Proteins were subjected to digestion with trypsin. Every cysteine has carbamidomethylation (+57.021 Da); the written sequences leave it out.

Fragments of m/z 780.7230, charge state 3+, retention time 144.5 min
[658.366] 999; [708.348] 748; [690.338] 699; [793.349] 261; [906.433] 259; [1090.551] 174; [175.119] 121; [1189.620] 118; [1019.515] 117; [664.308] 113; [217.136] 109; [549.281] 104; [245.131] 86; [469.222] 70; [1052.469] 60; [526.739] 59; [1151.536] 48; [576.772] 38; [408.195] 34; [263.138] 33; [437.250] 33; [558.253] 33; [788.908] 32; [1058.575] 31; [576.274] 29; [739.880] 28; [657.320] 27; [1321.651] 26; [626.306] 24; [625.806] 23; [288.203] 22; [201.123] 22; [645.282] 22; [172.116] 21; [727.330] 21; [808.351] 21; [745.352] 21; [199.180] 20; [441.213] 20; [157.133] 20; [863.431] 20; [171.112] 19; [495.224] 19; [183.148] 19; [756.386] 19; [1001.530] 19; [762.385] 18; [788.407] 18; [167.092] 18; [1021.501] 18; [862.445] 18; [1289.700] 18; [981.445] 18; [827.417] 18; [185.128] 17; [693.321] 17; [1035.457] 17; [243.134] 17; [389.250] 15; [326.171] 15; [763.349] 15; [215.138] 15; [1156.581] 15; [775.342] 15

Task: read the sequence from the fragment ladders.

Precursor m/z 780.7230, charge 3+, neutral mass 2339.147 Da.

y-ion ladder, read starting at the C-terminus, from H2O plus a proton (19.018):
y1 175.119: +156.101 = R
y2 288.203: +113.084 = L/I
y3 389.250: +101.047 = T
y4 549.281: +160.031 = C(+57.02)
y5 664.308: +115.027 = D
y6 793.349: +129.041 = E
y7 906.433: +113.084 = L/I
y8 1019.515: +113.082 = L/I
y9 1090.551: +71.036 = A
y10 1189.620: +99.069 = V
From the end of the y ladder to the whole peptide (MH+): 1150.53 = an unread stretch

b series from the N-terminal end, starting value H+ (1.007):
b2 245.131: +244.124 = a gap that fits F + P, or L/I + M (order open)
b3 408.195: +163.064 = Y
b4 495.224: +87.029 = S
b6 693.321: +198.097 = a gap that fits P + T (order open)
b? 1052.469: +359.148 = an unread stretch
b? 1151.536: +99.067 = V
b? 1321.651: +170.115 = a gap that fits A + V, or G + L/I (order open)

That gives [gap 244.124]YS[gap 198.097][gap 359.148]VVALLEDCTLR; these steps do not settle the rest. Each L may be isoleucine.

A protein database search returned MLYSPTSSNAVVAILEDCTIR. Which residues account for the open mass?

Gap 244.124 -> ML (244.125)
Gap 198.097 -> PT (198.100)
Gap 359.148 -> SSNA (359.144)
Calculated mass 2339.150 Da; observed 2339.147 Da.

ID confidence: 99%
Marked peaks: {"y1": 175.119, "a2": 217.136, "b2": 245.131, "y2": 288.203, "y3": 389.250, "b3": 408.195, "b4": 495.224, "y4": 549.281, "internal-PTSSNA": 558.253, "y5": 664.308, "b6": 693.321, "y6-H2O": 775.342, "y6": 793.349, "y7": 906.433, "y8": 1019.515, "b10": 1052.469, "y9": 1090.551, "b11": 1151.536, "y10": 1189.620, "b13": 1321.651}